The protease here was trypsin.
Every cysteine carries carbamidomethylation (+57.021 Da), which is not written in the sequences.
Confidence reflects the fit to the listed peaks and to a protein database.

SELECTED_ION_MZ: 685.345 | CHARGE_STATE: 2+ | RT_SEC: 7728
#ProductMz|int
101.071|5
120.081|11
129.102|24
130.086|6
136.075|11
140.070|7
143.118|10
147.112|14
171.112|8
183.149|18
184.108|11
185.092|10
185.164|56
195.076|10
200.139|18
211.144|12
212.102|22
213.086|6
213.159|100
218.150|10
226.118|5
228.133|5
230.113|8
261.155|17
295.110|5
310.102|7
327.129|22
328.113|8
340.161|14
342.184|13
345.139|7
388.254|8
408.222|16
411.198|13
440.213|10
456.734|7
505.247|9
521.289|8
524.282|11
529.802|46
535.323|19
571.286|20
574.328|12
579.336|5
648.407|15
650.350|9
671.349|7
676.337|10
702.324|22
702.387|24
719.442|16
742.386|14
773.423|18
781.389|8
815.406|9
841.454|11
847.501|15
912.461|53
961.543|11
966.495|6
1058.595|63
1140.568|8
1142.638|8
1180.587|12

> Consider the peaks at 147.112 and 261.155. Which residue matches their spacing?
The separation is 114.043, consistent with asparagine (N) at residue mass 114.043.

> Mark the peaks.
a1 101.071, F immonium 120.081, y1-H2O 129.102, y1-NH3 130.086, Y immonium 136.075, y1 147.112, b2-H2O 212.102, b2-NH3 213.086, b2 230.113, y2 261.155, b3-H2O 327.129, b3-NH3 328.113, internal-PIM 342.184, b3 345.139, y3 408.222, b4-H2O 440.213, y7++ 456.734, internal-PIMY 505.247, y4 571.286, b6-H2O 650.350, precursor-H2O++ 676.337, y5 702.324, b7-H2O 781.389, y6 815.406, y7 912.461, y9 1140.568

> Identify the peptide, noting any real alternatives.
QTDLPIMYFNK [99%]

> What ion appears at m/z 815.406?
Peak at m/z 815.406, assigned y6: the last 6 residues (IMYFNK), charge 1+.

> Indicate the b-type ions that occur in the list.
b2 and b3.